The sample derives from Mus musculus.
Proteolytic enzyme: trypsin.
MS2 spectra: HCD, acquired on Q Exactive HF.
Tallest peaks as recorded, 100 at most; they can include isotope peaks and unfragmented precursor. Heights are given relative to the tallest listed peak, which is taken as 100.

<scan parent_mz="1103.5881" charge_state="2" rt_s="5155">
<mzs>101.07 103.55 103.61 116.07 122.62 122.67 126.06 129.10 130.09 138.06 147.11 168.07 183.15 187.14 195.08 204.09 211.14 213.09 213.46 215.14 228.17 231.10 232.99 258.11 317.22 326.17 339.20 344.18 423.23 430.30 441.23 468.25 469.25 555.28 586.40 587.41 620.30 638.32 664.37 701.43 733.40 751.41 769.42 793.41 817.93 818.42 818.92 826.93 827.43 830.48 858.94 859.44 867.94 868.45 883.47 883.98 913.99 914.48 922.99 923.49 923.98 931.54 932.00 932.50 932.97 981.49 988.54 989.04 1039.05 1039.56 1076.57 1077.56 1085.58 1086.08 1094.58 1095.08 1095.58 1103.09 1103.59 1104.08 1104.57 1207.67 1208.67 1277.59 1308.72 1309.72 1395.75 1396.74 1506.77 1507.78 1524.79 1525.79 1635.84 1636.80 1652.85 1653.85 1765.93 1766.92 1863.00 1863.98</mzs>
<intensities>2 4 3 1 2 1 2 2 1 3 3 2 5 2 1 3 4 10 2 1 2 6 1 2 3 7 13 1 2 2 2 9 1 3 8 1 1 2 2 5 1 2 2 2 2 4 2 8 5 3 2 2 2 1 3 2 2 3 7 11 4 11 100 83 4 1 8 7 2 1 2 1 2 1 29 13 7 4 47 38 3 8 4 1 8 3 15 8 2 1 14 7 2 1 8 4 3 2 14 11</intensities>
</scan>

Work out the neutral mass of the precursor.
By the relation M = (m/z − 1.00728) × 2, M is 2205.162 Da.

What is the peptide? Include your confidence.
ETIPLQESTLYTEDRLGLK
Conf.: 99%

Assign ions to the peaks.
imm(Q) 101.07, y1-H2O 129.10, y1-NH3 130.09, y1 147.11, internal IP-CO 183.15, internal TI-CO 187.14, internal IP 211.14, b2-H2O 213.09, internal TI 215.14, b2 231.10, internal QE 258.11, y3 317.22, b3-H2O 326.17, internal PLQ 339.20, b3 344.18, b4-H2O 423.23, y4 430.30, b4 441.23, internal PLQE 468.25, internal PLQE isotope 469.25, internal PLQES 555.28, y5 586.40, y5 isotope 587.41, b6-H2O 664.37, y6 701.43, b7-H2O 793.41, y14-H2O^2 817.93, y14-NH3^2 818.42, y14-NH3^2 isotope 818.92, y14^2 826.93, y14^2 isotope 827.43, y7 830.48, y15^2 883.47, y15^2 isotope 883.98, y16-H2O^2 922.99, y16-NH3^2 923.49, y16^2 932.00, y16^2 isotope 932.50, b9-H2O 981.49, y17^2 988.54, y17^2 isotope 989.04, y9-H2O 1076.57, y9-NH3 1077.56, y9 1094.58, y9 isotope 1095.58, p^2 1103.59, p^2 isotope 1104.08, p^2 2nd isotope 1104.57, y10 1207.67, y10 isotope 1208.67, y11 1308.72, y11 isotope 1309.72, y12 1395.75, y12 isotope 1396.74, y13 1524.79, y13 isotope 1525.79, y14-NH3 1635.84, y14 1652.85, y14 isotope 1653.85, y15 1765.93, y16 1863.00